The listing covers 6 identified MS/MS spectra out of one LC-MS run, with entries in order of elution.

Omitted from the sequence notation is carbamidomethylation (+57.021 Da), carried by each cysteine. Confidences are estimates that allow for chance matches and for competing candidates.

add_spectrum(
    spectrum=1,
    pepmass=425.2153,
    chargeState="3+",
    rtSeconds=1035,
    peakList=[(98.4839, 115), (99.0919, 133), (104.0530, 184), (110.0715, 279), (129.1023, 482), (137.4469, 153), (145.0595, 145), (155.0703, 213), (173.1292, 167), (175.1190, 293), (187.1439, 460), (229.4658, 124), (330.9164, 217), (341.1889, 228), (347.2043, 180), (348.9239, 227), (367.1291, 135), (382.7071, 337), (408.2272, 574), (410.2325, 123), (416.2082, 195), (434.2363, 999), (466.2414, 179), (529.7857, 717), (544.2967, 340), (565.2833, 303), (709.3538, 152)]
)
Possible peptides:
1) SGAHKDIMSATR, probability 0.90
Intensity explained: 33%
Cleavages seen: 5 of 11
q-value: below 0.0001
Stretches of unproven order: S1-G2, A3-I7, A10-T11
Fragment annotation: {"434.2363": "y4", "565.2833": "y5", "175.1190": "y1", "110.0715": "Imm-H", "104.0530": "Imm-M", "347.2043": "y3", "709.3538": "b7", "145.0595": "b2"}

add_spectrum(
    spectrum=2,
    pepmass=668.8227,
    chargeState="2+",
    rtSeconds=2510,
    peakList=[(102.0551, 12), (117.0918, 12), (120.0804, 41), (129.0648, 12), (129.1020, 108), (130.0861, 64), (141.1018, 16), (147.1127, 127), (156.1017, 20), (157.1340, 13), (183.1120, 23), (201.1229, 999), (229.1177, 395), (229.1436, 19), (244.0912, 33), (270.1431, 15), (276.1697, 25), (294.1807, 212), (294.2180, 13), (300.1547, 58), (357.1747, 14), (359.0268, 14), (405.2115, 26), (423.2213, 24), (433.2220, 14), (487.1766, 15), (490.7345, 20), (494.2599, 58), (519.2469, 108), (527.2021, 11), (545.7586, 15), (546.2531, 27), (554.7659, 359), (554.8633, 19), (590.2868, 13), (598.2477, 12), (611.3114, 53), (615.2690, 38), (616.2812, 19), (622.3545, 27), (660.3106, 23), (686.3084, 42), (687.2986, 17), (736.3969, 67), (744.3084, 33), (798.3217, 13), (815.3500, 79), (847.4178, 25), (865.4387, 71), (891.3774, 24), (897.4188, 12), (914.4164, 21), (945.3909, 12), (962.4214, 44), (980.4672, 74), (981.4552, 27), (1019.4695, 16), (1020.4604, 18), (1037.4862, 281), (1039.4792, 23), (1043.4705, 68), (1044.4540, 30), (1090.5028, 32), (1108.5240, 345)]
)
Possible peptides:
1) DIAGDENKAEFK, probability 0.99
Intensity explained: 85%
Cleavages seen: 11 of 11
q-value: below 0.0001
Stretches of unproven order: none
Fragment annotation: {"201.1229": "a2", "229.1177": "b2", "554.7659": "y10²⁺", "1108.5240": "y10", "1037.4862": "y9", "294.1807": "y2", "147.1127": "y1", "129.1020": "y1-H2O", "519.2469": "y9²⁺", "980.4672": "y8", "865.4387": "y7", "1043.4705": "b10", "736.3969": "y6", "130.0861": "y1-NH3", "494.2599": "y4", "300.1547": "b3", "611.3114": "y11²⁺", "120.0804": "Imm-F", "244.0912": "int. EN", "546.2531": "y10-NH3²⁺", "622.3545": "y5", "405.2115": "y3-H2O", "276.1697": "y2-H2O", "423.2213": "y3", "660.3106": "precursor-NH3²⁺", "914.4164": "b9", "490.7345": "y8²⁺", "1020.4604": "y9-NH3", "1019.4695": "y9-H2O", "545.7586": "y10-H2O²⁺", "433.2220": "y7²⁺", "357.1747": "b4", "102.0551": "Imm-E", "129.0648": "int. AG"}

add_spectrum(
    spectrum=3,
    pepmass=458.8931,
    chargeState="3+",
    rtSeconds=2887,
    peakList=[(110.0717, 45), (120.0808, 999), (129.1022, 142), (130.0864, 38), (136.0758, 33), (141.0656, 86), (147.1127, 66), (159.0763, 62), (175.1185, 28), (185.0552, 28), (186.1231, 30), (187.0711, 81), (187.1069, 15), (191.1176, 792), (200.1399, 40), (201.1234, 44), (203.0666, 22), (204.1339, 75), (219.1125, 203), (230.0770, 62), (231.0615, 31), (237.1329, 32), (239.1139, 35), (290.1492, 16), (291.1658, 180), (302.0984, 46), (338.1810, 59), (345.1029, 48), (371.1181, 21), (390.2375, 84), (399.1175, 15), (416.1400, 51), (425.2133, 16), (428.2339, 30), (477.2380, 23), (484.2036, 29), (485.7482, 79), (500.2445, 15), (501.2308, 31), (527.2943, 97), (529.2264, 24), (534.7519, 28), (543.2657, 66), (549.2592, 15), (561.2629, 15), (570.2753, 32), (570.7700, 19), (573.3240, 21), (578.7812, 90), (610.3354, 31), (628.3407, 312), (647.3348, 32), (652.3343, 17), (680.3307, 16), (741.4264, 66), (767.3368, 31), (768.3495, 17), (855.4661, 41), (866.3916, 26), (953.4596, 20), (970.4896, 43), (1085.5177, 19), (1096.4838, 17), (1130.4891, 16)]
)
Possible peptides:
1) AFADDNITHVSGK, probability 0.99
Intensity explained: 87%
Cleavages seen: 11 of 12
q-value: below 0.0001
Stretches of unproven order: A1-F2
Fragment annotation: {"120.0808": "Imm-F", "191.1176": "a2", "628.3407": "y6", "219.1125": "b2", "291.1658": "y3", "129.1022": "y1-H2O", "527.2943": "y5", "578.7812": "y11²⁺", "390.2375": "y4", "187.0711": "int. AD", "485.7482": "y9²⁺", "204.1339": "y2", "147.1127": "y1", "543.2657": "y10²⁺", "741.4264": "y7", "159.0763": "int. AD-CO", "230.0770": "int. DN", "338.1810": "int. THV", "416.1400": "int. ADDN", "345.1029": "int. DDN", "302.0984": "int. ADD", "110.0717": "Imm-H", "970.4896": "y9", "855.4661": "y8", "130.0864": "y1-NH3", "239.1139": "int. TH", "570.2753": "y11-NH3²⁺", "237.1329": "int. HV", "231.0615": "int. DD", "610.3354": "y6-H2O", "186.1231": "y2-H2O", "428.2339": "y8²⁺", "534.7519": "y10-NH3²⁺", "477.2380": "y9-NH3²⁺", "203.0666": "int. DD-CO", "953.4596": "y9-NH3", "1085.5177": "y10", "425.2133": "int. THVS", "290.1492": "b3", "187.1069": "y2-NH3"}

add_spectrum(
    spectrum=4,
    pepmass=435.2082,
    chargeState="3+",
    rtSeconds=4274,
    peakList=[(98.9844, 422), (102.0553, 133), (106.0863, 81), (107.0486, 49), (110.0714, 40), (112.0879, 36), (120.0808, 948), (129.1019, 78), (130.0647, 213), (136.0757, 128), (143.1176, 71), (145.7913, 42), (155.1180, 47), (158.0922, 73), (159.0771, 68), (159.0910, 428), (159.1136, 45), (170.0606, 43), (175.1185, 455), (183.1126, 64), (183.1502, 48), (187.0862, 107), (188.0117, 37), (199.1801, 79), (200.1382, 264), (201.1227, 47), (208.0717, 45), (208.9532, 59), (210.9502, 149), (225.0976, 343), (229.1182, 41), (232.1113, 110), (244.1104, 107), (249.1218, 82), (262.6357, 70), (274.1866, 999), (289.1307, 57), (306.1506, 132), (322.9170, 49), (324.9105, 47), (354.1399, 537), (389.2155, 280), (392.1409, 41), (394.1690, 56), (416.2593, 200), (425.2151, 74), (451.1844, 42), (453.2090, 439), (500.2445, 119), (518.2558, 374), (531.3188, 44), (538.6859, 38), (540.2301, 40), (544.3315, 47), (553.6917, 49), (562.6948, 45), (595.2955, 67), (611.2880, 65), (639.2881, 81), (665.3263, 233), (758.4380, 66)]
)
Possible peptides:
1) SHEVWFEDVR, probability 0.99
Intensity explained: 62%
Cleavages seen: 8 of 9
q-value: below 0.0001
Stretches of unproven order: S1-H2
Fragment annotation: {"274.1866": "y2", "120.0808": "Imm-F", "354.1399": "b3", "175.1185": "y1", "453.2090": "b4", "159.0910": "Imm-W", "518.2558": "y4", "225.0976": "b2", "389.2155": "y3", "665.3263": "y5", "102.0553": "Imm-E", "500.2445": "y4-H2O", "639.2881": "b5", "425.2151": "a4", "158.0922": "y1-NH3", "611.2880": "a5", "201.1227": "int. EV-CO", "229.1182": "int. EV", "110.0714": "Imm-H", "112.0879": "Imm-R-NH3"}

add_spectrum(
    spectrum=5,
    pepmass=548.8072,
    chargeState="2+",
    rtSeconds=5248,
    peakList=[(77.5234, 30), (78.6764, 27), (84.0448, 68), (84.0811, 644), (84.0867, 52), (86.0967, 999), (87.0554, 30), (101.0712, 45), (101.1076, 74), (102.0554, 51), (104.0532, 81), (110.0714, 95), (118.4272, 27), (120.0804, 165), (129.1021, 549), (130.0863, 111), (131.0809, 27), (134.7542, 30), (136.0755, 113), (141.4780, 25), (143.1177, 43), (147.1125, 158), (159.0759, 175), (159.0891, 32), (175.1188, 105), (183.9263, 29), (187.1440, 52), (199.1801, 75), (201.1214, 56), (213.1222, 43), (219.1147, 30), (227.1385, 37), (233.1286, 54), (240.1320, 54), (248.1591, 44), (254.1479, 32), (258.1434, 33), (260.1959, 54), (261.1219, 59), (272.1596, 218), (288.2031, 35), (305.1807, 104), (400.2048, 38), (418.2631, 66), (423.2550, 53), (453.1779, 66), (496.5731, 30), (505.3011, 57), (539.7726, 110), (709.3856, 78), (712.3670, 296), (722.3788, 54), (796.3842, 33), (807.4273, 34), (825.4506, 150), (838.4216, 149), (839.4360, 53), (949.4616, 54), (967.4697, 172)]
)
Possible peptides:
1) TGLIGTMYIK, probability 0.99
Intensity explained: 61%
Cleavages seen: 6 of 9
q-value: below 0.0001
Stretches of unproven order: T1-G2, G5-M7
Fragment annotation: {"86.0967": "Imm-L/I", "84.0811": "Imm-K-NH3", "129.1021": "y1-H2O", "712.3670": "y6", "272.1596": "b3", "159.0759": "b2", "147.1125": "y1", "825.4506": "y7", "136.0755": "Imm-Y", "130.0863": "y1-NH3", "104.0532": "Imm-M", "101.1076": "Imm-K", "453.1779": "int. GTMY", "260.1959": "y2", "423.2550": "y3", "254.1479": "b3-H2O", "131.0809": "a2"}

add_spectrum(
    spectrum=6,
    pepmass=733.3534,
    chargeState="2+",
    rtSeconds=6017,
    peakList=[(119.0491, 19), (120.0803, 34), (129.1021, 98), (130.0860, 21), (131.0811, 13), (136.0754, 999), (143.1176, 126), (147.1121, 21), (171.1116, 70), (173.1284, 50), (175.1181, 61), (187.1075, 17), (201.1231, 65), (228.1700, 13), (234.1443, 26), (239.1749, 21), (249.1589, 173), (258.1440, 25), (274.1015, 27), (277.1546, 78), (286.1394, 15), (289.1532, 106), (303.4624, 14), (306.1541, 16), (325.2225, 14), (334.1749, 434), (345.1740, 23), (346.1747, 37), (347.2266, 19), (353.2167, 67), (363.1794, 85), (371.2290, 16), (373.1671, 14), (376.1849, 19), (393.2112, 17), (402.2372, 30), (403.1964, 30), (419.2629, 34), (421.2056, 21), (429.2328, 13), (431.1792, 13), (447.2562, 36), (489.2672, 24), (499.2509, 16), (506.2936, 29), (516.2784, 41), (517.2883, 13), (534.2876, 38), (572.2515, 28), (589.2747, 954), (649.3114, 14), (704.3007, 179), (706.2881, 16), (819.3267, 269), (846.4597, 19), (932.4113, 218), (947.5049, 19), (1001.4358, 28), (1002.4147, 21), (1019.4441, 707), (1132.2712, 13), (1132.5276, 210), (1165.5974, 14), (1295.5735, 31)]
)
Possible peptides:
1) GLYLSIDDPEGMR, probability 0.99
Intensity explained: 84%
Cleavages seen: 10 of 12
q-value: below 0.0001
Stretches of unproven order: G1-L2, P9-E10
Fragment annotation: {"136.0754": "Imm-Y", "589.2747": "y5", "1019.4441": "y9", "334.1749": "b3", "819.3267": "y7", "932.4113": "y8", "1132.5276": "y10", "704.3007": "y6", "249.1589": "int. LY-CO", "143.1176": "a2", "363.1794": "y3", "277.1546": "int. LY", "171.1116": "b2", "201.1231": "int. LS", "175.1181": "y1", "173.1284": "int. LS-CO", "516.2784": "b5-H2O", "534.2876": "b5", "447.2562": "b4", "419.2629": "a4", "506.2936": "a5", "572.2515": "y5-NH3", "1001.4358": "y9-H2O", "1002.4147": "y9-NH3", "306.1541": "y2", "429.2328": "int. LSID"}

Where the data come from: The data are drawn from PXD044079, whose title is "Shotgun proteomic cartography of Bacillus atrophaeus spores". Species sampled: Bacillus atrophaeus ATCC 9372. Experimental condition: strain: ATCC 9372; material: spores; extract: SDS-PAGE single band, trypsin digest. Digestion protease: trypsin. The measurements were made on Q Exactive HF.